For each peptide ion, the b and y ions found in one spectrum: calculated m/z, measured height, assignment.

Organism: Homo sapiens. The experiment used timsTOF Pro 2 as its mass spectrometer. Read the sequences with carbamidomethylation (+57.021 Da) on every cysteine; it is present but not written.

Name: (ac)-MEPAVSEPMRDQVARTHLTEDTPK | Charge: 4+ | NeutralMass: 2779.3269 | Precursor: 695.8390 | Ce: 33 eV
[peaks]
345.213:100 = y3
471.191:38 = b4
570.259:60 = b5
634.833:78 = y11^2+
690.330:99 = y6
1096.533:91 = b19^2+
1610.813:7 = y14
//

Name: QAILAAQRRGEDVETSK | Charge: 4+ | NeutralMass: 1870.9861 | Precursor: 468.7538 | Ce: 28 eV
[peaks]
234.145:80 = y2
335.193:36 = y3
563.304:50 = y5
655.352:100 = b12^2+
678.330:99 = y6
688.350:96 = y12^2+
696.404:85 = b7
780.410:95 = y14^2+
836.952:92 = y15^2+
863.448:77 = b16^2+
//

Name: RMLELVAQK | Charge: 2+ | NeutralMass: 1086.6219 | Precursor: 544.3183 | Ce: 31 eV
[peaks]
275.171:64 = y2
346.208:41 = y3
401.233:34 = b3
530.276:55 = b4
643.360:46 = b5
687.404:19 = y6
742.428:100 = b6
800.488:85 = y7
813.465:89 = b7
931.528:30 = y8
941.524:36 = b8
//

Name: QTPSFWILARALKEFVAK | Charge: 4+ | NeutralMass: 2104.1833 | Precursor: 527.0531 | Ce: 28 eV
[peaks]
317.218:43 = y3
464.287:60 = y4
531.327:79 = y9^2+
566.846:74 = y10^2+
593.329:27 = y5
600.830:100 = b10^2+
623.388:79 = y11^2+
679.930:94 = y12^2+
772.969:66 = y13^2+
834.508:17 = y7
846.503:69 = y14^2+
890.019:69 = y15^2+
894.993:69 = b15^2+
905.545:40 = y8
//

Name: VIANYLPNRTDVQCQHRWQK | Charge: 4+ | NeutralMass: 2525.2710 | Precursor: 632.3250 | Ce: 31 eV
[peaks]
284.197:73 = b3
398.240:59 = b4
521.754:63 = y7^2+
561.303:42 = b5
571.819:91 = b10^2+
585.783:86 = y8^2+
617.352:32 = y4
629.333:77 = b11^2+
635.317:95 = y9^2+
674.387:41 = b6
821.405:72 = y12^2+
882.469:30 = y6
926.953:100 = y14^2+
983.495:64 = y15^2+
1042.500:42 = y7
1065.026:91 = y16^2+
1122.048:47 = y17^2+
1157.567:62 = y18^2+
1170.558:27 = y8
//

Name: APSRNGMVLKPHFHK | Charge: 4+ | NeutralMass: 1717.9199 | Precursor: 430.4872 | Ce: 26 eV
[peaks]
284.172:49 = y2
284.653:52 = y4^2+
357.671:43 = b7^2+
397.227:41 = y6^2+
412.230:25 = b4
431.240:27 = y3
453.769:67 = y7^2+
568.299:42 = y4
583.295:32 = b6
644.851:58 = b12^2+
665.352:100 = y5
714.335:36 = b7
732.406:36 = y12^2+
793.447:40 = y6
813.404:23 = b8
906.531:32 = y7
//